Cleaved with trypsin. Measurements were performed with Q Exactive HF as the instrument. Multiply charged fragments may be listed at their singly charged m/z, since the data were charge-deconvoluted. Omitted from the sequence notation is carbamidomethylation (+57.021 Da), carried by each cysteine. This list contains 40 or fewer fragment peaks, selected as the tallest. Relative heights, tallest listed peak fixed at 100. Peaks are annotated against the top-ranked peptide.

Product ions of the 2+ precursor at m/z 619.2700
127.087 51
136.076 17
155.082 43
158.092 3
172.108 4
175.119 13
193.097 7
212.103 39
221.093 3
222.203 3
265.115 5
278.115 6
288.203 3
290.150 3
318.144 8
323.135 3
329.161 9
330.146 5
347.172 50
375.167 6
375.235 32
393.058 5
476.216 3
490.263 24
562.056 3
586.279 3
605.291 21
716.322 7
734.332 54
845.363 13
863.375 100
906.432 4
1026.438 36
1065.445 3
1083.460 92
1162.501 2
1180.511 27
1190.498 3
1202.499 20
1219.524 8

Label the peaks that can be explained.
127.087: a2
136.076: Imm-Y
155.082: b2
158.092: y1-NH3
175.119: y1
193.097: internal GY-CO
212.103: b3
221.093: internal GY
288.203: y2
318.144: internal PGY
347.172: a4
375.167: b4
375.235: y3
490.263: y4
605.291: y5
716.322: y6-H2O
734.332: y6
845.363: y7-H2O
863.375: y7
1026.438: y8
1065.445: y9-H2O
1083.460: y9
1162.501: y10-H2O
1180.511: y10

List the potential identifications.
GPGYEEDDSIR, confident

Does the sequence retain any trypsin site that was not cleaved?
There are none.

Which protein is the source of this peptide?
Biotin carboxylase (BJF96_g3229, A0AA44WMY0), residues 1309 to 1319; the same sequence is also encoded elsewhere (other genes: 1).